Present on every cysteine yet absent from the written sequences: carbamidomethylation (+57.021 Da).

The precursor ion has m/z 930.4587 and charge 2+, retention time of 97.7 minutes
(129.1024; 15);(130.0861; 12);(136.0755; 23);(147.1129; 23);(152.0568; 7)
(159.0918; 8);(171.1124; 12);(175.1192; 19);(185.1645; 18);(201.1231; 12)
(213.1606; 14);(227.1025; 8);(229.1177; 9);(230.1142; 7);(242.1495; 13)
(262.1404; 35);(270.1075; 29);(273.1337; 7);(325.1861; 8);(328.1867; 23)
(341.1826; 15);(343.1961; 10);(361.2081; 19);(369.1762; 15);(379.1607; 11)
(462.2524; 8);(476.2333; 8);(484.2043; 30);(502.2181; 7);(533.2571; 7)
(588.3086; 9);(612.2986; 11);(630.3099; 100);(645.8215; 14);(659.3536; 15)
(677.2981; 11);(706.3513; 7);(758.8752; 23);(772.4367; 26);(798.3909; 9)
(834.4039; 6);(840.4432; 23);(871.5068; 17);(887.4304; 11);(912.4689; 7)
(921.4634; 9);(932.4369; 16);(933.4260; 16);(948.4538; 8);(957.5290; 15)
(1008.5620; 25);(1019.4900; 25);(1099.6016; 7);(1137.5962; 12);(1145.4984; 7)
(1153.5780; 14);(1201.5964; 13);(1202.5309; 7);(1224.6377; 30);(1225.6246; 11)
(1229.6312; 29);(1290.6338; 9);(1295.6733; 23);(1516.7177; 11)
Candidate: YTNWASEHVLAGNLER (0.99)
Mods: none
Elemental formula: C82H122N24O26
Theoretical neutral mass: 1858.8962 Da
Mass error: +3.6 ppm
Share of listed intensity explained: 25%
Bond coverage: 11 of 15
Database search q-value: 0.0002
Source protein: glucuronosyltransferase (ugt-31, Q86S61)
Residues: 204-219
Neutral mass: 1858.903 Da
Residues whose order the peaks leave open: Y1-T2, G12-E15
Assignments: 175.1192 = y1, 588.3086 = y5, 659.3536 = y6, 772.4367 = y7, 871.5068 = y8, 1008.5620 = y9, 1137.5962 = y10, 1224.6377 = y11, 1295.6733 = y12, 798.3909 = y14(2+), 379.1607 = b3, 834.4039 = b15-H2O(2+), 921.4634 = parent-H2O(2+), 242.1495 = internal LAG, 136.0755 = imm. Y, 159.0918 = imm. W

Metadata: Species in the dataset: Caenorhabditis elegans and Homo sapiens. The digestion used trypsin. MS2 spectra: HCD, acquired on Q Exactive HF.